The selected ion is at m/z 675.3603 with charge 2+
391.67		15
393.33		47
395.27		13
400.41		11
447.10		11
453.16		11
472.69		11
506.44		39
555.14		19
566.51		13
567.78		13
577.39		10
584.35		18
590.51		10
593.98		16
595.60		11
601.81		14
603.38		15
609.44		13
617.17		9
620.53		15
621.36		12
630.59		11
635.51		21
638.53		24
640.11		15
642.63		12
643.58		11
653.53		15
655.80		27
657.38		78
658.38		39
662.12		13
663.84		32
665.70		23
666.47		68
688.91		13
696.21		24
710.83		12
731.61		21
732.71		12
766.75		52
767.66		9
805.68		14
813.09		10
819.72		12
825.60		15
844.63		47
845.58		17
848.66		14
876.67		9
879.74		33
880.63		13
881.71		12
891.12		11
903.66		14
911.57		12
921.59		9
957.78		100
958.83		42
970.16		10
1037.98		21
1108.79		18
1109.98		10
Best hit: (ac)-AGAASALFLLDMK
Certainty: 0.99
Modified residues: acetylation on the N-terminus
Chemical formula: C61H100N14O18S
Monoisotopic mass: 1348.7061 Da
Matched intensity: 44%
Taxon: Selaginella moellendorffii
Measured neutral mass: 1348.706 Da
Residues the ladder does not order: A1-G2, A4-S5, D11-K13
Marked peaks:
m/z 393.33: y3
m/z 506.44: y4
m/z 766.75: y6
m/z 879.74: y7
m/z 1108.79: y10
m/z 555.14: y10++
m/z 590.51: y11++
m/z 400.41: b5
m/z 731.61: b8
m/z 844.63: b9
m/z 957.78: b10
m/z 566.51: b7-H2O
m/z 666.47: prec-H2O++
m/z 732.71: b8 isotope
m/z 767.66: y6 isotope
m/z 845.58: b9 isotope
m/z 880.63: y7 isotope
m/z 958.83: b10 isotope
m/z 1109.98: y10 isotope

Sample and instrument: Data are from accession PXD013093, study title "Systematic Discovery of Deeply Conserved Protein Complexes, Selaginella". Biological source: Selaginella moellendorffii. Proteolysis was carried out with trypsin. Note that the instrument was Orbitrap Fusion Lumos. Fragments were measured at unit resolution, so match them within 0.5 m/z.